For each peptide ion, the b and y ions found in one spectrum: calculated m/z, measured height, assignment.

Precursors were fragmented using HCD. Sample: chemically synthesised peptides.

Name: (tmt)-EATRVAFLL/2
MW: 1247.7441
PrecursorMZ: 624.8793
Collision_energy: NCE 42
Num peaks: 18
132.102 23 y1
245.186 48 y2
344.203 100 b4 2+
359.213 65 b1
392.254 3 y3
393.737 15 b5 2+
429.256 55 b6 2+
430.250 53 b2
502.790 72 b7 2+
531.298 42 b3
559.332 35 b8 2+
687.399 7 b4
718.461 10 y6
819.509 10 y7
857.504 8 b6
890.546 50 y8
1004.573 12 b7
1117.657 3 b8

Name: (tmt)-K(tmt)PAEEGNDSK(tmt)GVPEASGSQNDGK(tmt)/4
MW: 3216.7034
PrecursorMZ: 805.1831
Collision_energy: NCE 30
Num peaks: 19
433.297 60 y2
548.324 60 y3
634.030 100 b12 3+
650.351 20 b8 2+
659.825 40 y11 2+
662.367 60 y4
709.395 40 b14 3+
733.074 40 b15 3+
762.084 40 b16 3+
781.092 20 b17 3+
810.102 20 b18 3+
852.788 60 b19 3+
890.803 40 b20 3+
929.145 40 b21 3+
950.541 100 b12 2+
1021.511 40 y8
1099.107 20 b15 2+
1214.650 20 b18 2+
1318.644 40 y11

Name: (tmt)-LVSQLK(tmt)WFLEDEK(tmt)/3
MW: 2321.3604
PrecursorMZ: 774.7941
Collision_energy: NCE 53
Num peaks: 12
343.254 100 b1
376.276 24 y1
442.323 40 b2
505.318 21 y2
529.355 23 b3
564.381 6 b6 2+
620.345 6 y3
657.413 31 b4
749.388 3 y4
770.497 9 b5
862.472 2 y5
1009.540 2 y6

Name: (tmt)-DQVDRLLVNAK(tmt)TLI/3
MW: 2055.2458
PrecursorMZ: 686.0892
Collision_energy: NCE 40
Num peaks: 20
345.197 92 b1
422.230 71 b5 2+
473.256 46 b2
478.772 12 b6 2+
535.314 17 b7 2+
572.324 54 b3
584.848 12 b8 2+
641.869 17 b9 2+
685.458 75 y10 2+
687.351 100 b4
774.529 8 y5
856.535 33 y13 2+
888.572 29 y6
906.541 21 b12 2+
987.640 17 y7
1069.620 8 b7
1100.724 8 y8
1168.689 4 b8
1213.808 17 y9
1282.732 8 b9

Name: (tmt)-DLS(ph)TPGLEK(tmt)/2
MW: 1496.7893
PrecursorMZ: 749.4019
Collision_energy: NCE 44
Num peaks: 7
345.197 100 b1
376.276 36 y1
458.281 18 b2
505.318 15 y2
675.424 7 y4
772.477 30 y5
873.524 3 y6

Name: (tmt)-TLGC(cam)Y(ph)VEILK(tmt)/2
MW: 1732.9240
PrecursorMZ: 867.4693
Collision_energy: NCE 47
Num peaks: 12
331.218 100 b1
376.276 84 y1
444.302 35 b2
489.360 46 y2
501.323 31 b3
602.444 17 y3
661.354 36 b4
731.486 11 y4
830.555 7 y5
904.384 14 b5
1003.452 10 b6
1132.495 10 b7

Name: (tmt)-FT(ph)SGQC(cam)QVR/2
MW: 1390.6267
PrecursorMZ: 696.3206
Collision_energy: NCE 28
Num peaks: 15
175.119 26 y1
274.187 4 y2
377.239 21 b1
402.246 5 y3
558.253 24 b2
562.277 6 y4
645.285 3 b3
690.335 6 y5
702.306 3 b4
747.357 14 y6
830.365 10 b5
834.389 100 y7
990.395 4 b6
1118.454 6 b7
1217.522 9 b8

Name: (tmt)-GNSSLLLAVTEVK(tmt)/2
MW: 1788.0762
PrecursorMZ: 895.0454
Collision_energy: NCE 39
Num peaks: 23
287.192 17 b1
376.276 100 y1
401.235 28 b2
475.344 57 y2
488.267 18 b3
575.299 59 b4
604.387 23 y3
688.383 79 b5
705.434 48 y4
801.467 94 b6
804.503 30 y5
875.540 45 y6
914.551 66 b7
985.588 52 b8
988.624 33 y7
1084.656 27 b9
1101.708 17 y8
1185.704 9 b10
1214.792 5 y9
1301.824 3 y10
1314.747 16 b11
1388.856 3 y11
1413.815 8 b12

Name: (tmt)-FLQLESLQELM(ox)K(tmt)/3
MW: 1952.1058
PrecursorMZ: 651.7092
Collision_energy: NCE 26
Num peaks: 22
262.159 5 y2 2+
318.701 23 y3 2+
376.276 51 y1
377.239 2 b1
383.223 4 y4 2+
447.252 19 y5 2+
490.323 5 b2
503.794 5 y6 2+
523.311 100 y2
547.310 3 y7 2+
618.381 36 b3
636.395 69 y3
731.465 27 b4
765.438 63 y4
860.508 43 b5
893.496 36 y5
947.540 55 b6
1006.580 3 y6
1060.624 42 b7
1093.612 4 y7
1188.683 16 b8
1317.725 13 b9

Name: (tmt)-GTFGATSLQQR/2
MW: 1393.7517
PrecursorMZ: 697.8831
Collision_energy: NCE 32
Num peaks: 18
175.119 100 y1
287.192 14 b1
303.178 11 y2
388.239 20 b2
535.308 23 b3
592.329 26 b4
631.352 26 y5
663.366 48 b5
732.400 15 y6
764.414 54 b6
803.437 17 y7
851.446 82 b7
860.458 54 y8
964.530 63 b8
1007.527 45 y9
1092.589 54 b9
1108.575 29 y10
1220.647 52 b10